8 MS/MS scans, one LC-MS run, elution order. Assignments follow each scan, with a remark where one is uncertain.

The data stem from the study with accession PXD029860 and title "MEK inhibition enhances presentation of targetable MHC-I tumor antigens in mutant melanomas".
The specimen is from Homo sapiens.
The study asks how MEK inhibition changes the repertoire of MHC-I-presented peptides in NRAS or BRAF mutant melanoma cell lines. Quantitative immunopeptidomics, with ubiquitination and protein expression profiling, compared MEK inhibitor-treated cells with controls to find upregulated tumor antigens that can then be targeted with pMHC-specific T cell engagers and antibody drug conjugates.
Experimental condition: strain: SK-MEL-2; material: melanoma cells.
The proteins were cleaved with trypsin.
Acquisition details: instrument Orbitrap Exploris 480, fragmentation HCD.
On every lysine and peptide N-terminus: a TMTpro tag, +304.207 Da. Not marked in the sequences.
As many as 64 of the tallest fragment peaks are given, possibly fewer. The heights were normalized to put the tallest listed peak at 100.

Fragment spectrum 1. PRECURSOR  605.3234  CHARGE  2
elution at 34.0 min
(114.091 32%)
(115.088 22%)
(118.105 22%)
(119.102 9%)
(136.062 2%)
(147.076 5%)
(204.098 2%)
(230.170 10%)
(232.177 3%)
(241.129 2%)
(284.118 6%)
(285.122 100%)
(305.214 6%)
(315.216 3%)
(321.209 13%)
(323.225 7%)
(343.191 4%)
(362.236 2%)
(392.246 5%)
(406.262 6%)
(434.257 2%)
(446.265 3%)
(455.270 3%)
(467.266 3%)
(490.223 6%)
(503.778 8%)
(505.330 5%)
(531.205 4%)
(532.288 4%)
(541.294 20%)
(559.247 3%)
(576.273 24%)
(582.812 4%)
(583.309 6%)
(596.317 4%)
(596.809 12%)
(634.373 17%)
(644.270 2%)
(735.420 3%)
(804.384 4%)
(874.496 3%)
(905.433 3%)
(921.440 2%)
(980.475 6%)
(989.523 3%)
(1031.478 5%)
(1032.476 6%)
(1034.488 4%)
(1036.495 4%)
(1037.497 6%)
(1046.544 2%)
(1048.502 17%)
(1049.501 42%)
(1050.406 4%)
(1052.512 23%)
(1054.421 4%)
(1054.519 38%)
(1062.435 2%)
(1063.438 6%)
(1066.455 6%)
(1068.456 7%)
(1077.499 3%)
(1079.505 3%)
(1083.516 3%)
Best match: TVETRDGQ [99%]
Calculated monoisotopic mass: 1208.6322 Da
Intensity explained: 19%
Protein's organism: Homo sapiens
Measured neutral mass: 1208.632 Da
Peptide ends: one end was not made by the enzyme
Labelled peaks: y5 = 576.273 | b3 = 634.373 | p-17^2 = 596.809 | b6^2 = 503.778 | b1 = 406.262 | whole tag = 305.214 | b2 = 505.330 | y1 = 147.076 | y7 = 804.384 | b7^2 = 532.288 | p-18^2 = 596.317 | b4 = 735.420 | b6-17 = 989.523 | b5-17 = 874.496 | y5-17 = 559.247 | b5^2 = 446.265 | y2 = 204.098 | b7-17 = 1046.544

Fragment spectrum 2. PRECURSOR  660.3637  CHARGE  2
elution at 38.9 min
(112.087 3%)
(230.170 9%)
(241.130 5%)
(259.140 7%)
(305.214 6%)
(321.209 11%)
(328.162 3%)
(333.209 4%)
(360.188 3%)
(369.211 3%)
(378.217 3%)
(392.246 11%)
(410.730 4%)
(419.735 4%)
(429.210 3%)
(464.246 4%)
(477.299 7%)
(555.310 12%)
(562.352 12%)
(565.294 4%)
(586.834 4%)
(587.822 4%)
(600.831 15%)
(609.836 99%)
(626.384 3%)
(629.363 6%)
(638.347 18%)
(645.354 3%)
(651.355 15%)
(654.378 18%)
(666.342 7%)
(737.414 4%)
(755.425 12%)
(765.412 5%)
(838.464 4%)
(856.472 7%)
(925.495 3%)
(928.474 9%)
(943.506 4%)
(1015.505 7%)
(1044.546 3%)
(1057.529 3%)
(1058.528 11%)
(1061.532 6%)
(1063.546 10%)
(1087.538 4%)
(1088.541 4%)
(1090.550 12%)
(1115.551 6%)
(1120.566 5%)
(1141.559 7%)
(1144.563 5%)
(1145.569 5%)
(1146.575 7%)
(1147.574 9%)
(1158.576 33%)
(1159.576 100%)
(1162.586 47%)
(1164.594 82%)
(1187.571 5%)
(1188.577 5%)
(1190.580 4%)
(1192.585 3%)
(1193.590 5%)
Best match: SYVTTSTRT [99%]
Calculated monoisotopic mass: 1318.7053 Da
Intensity explained: 21%
Protein's organism: Homo sapiens
Measured neutral mass: 1318.713 Da
Peptide ends: one end was not made by the enzyme
Labelled peaks: b3 = 654.378 | b8^2 = 600.831 | p-18^2 = 651.355 | b4 = 755.425 | b2 = 555.310 | b1 = 392.246 | y8 = 928.474 | y2-17 = 259.140 | b5 = 856.472 | y6 = 666.342 | whole tag = 305.214 | y7 = 765.412 | b6 = 943.506 | b5-18 = 838.464 | y4 = 464.246 | b4-18 = 737.414 | y5 = 565.294 | b7 = 1044.546 | b6-18 = 925.495 | a3 = 626.384 | imm R-17 = 112.087 | y3-17 = 360.188

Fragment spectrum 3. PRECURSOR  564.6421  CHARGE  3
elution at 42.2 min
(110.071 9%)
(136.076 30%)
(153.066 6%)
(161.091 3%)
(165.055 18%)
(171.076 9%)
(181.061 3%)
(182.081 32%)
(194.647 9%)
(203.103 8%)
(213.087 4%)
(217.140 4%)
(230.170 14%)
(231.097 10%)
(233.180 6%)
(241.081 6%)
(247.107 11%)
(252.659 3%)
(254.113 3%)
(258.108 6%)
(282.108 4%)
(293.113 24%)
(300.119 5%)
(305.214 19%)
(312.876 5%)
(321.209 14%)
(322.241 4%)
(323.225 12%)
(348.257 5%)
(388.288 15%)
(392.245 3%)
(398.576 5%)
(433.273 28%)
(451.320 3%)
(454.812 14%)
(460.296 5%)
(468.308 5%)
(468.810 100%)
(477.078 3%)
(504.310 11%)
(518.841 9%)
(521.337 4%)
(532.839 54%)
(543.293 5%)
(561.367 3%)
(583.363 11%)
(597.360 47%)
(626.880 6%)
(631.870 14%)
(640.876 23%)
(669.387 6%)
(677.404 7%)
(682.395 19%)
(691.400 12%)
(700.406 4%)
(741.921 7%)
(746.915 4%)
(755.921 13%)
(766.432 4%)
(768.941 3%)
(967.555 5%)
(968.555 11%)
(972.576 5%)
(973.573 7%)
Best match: QAKQESTEY [99%]
Calculated monoisotopic mass: 1690.9023 Da
Intensity explained: 61%
Protein's organism: Homo sapiens
Measured neutral mass: 1690.904 Da
Peptide ends: one end was not made by the enzyme
Labelled peaks: b3^2 = 468.810 | b4^2 = 532.839 | b5^2 = 597.360 | y1 = 182.081 | imm Y = 136.076 | b1 = 433.273 | y2-18 = 293.113 | b6^2 = 640.876 | b7-18^2 = 682.395 | whole tag = 305.214 | b6-18^2 = 631.870 | b8^2 = 755.921 | b7^2 = 691.400 | b2 = 504.310 | internal-TE = 231.097 | internal-TE-28 = 203.103 | internal-QE = 258.108 | b3-17^2 = 460.296 | internal-TE-18 = 213.087 | b8-18^2 = 746.915 | internal-KQ = 561.367

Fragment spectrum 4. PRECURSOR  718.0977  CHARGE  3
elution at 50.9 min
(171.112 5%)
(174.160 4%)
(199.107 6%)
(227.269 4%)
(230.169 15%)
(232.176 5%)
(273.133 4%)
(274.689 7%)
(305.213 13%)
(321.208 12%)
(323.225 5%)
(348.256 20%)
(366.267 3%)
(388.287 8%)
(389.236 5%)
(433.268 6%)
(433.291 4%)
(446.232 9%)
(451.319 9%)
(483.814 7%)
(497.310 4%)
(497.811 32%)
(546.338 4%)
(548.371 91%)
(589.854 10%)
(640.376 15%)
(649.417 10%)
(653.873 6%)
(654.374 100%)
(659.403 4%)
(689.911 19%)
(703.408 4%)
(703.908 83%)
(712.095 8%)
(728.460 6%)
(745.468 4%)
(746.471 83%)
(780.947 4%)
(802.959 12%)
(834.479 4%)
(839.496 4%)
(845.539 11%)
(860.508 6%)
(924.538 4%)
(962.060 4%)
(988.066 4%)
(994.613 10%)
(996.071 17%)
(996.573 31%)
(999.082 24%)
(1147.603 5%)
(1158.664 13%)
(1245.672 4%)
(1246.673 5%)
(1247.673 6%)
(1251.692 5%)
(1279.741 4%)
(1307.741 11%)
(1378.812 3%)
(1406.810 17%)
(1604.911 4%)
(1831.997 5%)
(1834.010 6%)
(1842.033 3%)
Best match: QKEPSEVPTPK [99%]
Calculated monoisotopic mass: 2151.2721 Da
Intensity explained: 66%
Protein's organism: Homo sapiens
Measured neutral mass: 2151.271 Da
Peptide ends: one end was not made by the enzyme
Labelled peaks: b6^2 = 654.374 | y2 = 548.371 | y4 = 746.471 | b7^2 = 703.908 | b3^2 = 497.811 | b7 = 1406.810 | y8 = 1158.664 | whole tag = 305.213 | b9^2 = 802.959 | b6 = 1307.741 | y5 = 845.539 | b5^2 = 589.854 | y3 = 649.417 | b3 = 994.613 | y1 = 451.319 | p-18^3 = 712.095 | y2^2 = 274.689 | b1 = 433.268 | y10^2 = 860.508 | y4-18 = 728.460 | internal-PT = 199.107 | internal-PT-28 = 171.112 | internal-KEP = 659.403 | b2^2 = 433.291 | b9 = 1604.911 | b4^2 = 546.338 | a6 = 1279.741 | a7 = 1378.812

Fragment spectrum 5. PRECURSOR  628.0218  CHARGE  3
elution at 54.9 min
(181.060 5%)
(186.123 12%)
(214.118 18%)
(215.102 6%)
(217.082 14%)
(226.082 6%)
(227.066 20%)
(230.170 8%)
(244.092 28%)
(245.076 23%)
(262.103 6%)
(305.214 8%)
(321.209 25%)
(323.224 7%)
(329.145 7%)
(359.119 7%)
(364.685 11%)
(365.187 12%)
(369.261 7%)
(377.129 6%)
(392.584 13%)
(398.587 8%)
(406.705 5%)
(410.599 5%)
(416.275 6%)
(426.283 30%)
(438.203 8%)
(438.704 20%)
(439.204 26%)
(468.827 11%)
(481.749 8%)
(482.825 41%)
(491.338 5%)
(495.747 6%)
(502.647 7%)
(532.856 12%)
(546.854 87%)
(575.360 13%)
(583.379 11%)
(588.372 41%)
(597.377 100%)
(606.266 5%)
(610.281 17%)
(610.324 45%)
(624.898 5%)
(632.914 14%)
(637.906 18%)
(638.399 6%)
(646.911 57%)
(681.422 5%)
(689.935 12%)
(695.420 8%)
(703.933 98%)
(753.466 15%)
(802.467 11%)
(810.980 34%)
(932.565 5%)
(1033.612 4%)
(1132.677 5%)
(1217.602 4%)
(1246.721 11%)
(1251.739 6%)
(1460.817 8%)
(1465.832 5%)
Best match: KNLQTVNVDEN [99%]
Calculated monoisotopic mass: 1881.0453 Da
Intensity explained: 61%
Protein's organism: Homo sapiens
Measured neutral mass: 1881.044 Da
Peptide ends: one end was not made by the enzyme
Labelled peaks: b5^2 = 597.377 | b7^2 = 703.933 | b4^2 = 546.854 | b6^2 = 646.911 | b5-18^2 = 588.372 | b3^2 = 482.825 | b9^2 = 810.980 | b2^2 = 426.283 | y2-18 = 244.092 | y2-17 = 245.076 | internal-VN = 214.118 | b6-18^2 = 637.906 | b8^2 = 753.466 | internal-VN-28 = 186.123 | b9-17^2 = 802.467 | b7-17^2 = 695.420 | whole tag = 305.214 | internal-NVD = 329.145 | b1^2 = 369.261 | y3-18 = 359.119 | y3 = 377.129 | internal-VD = 215.102 | y2 = 262.103 | b6-17^2 = 638.399

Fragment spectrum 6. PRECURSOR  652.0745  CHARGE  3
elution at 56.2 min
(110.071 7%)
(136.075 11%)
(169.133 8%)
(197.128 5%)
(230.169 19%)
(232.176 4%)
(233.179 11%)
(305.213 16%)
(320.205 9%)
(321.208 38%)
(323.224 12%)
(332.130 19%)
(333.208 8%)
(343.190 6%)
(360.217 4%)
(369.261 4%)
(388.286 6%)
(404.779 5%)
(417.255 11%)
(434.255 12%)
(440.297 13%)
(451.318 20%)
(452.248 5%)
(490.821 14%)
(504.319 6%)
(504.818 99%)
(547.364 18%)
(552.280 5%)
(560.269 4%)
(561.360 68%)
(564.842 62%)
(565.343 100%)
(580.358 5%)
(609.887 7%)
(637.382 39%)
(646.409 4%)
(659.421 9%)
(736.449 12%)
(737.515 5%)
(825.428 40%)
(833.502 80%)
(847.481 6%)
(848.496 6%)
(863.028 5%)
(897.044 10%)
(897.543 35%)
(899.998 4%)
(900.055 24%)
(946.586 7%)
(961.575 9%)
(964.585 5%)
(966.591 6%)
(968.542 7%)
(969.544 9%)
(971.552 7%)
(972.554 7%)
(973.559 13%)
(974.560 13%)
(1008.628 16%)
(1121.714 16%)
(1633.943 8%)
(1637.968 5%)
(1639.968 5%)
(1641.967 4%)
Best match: unidentified
Measured neutral mass: 1953.202 Da

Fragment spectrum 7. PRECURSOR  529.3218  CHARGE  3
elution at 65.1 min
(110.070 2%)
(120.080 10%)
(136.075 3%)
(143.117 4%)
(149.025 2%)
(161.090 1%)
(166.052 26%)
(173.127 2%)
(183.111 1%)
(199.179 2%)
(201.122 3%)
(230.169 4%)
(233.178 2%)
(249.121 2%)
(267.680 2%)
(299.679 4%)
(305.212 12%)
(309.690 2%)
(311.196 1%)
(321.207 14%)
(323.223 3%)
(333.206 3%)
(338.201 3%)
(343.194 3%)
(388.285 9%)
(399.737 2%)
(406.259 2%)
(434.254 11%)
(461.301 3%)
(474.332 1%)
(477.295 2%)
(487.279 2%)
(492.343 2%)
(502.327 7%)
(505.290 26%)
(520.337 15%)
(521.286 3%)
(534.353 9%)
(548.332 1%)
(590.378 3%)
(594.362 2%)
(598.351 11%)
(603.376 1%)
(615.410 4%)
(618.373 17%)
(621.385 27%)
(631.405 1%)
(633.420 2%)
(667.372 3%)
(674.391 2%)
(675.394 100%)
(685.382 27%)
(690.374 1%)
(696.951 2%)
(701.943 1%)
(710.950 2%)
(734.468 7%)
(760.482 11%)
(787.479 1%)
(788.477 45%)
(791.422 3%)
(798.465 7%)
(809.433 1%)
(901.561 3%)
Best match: no reliable match
Measured neutral mass: 1584.944 Da

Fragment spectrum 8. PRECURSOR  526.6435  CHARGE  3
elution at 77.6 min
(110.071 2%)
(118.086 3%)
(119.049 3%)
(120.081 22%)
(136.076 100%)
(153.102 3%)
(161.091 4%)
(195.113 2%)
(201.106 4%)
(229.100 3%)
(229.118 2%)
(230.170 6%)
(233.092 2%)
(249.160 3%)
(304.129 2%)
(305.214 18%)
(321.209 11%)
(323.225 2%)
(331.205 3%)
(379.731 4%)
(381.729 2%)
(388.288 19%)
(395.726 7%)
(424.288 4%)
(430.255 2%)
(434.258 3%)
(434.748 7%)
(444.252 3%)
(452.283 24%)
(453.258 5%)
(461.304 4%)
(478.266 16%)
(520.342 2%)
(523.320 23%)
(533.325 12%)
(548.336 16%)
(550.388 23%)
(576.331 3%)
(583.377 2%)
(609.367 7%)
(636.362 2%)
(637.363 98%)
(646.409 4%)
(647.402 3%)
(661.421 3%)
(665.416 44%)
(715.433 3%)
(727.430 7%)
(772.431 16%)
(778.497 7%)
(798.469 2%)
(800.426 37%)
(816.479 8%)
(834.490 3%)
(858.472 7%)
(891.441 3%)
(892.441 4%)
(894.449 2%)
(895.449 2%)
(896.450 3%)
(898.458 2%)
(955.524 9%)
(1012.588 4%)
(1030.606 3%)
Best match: FANYIDKV [99%]
Calculated monoisotopic mass: 1576.9110 Da
Intensity explained: 68%
Protein's organism: Homo sapiens
Measured neutral mass: 1576.909 Da
Peptide ends: one end was not made by the enzyme
Labelled peaks: imm Y = 136.076 | b3 = 637.363 | y3 = 665.416 | b4 = 800.426 | b1 = 452.283 | b2 = 523.320 | y2 = 550.388 | imm F = 120.081 | whole tag = 305.214 | internal-DK = 548.336 | a4 = 772.431 | a3 = 609.367 | y4 = 778.497 | a1 = 424.288 | internal-IDK = 661.421 | y3-18 = 647.402 | y1 = 118.086 | internal-ID = 229.118 | internal-DK-28 = 520.342